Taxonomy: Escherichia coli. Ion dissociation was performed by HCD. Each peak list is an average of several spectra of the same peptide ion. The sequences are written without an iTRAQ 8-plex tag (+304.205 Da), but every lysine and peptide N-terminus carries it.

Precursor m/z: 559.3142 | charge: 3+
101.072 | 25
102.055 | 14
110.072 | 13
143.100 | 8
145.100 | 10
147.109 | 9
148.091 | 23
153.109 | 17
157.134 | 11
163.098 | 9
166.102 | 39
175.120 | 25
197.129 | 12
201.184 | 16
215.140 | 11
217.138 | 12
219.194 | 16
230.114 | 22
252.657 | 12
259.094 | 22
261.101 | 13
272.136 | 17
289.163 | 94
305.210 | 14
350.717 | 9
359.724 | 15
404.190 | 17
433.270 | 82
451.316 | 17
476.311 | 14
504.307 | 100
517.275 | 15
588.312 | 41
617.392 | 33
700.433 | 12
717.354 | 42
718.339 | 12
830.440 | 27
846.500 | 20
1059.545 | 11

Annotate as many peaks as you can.
101.072 is immonium Q; 102.055 is immonium E; 175.120 is y1; 197.129 is internal IT-H2O; 215.140 is internal IT; 230.114 is internal TQ; 272.136 is y2-NH3; 289.163 is y2; 305.210 is tag ion; 404.190 is y3; 433.270 is b1; 476.311 is a2; 504.307 is b2; 517.275 is y4; 588.312 is y5; 617.392 is b3; 700.433 is b4-H2O; 717.354 is y6; 830.440 is y7; 846.500 is b5; 1059.545 is y9

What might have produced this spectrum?
#1 QAITQLEALDNR [0.99]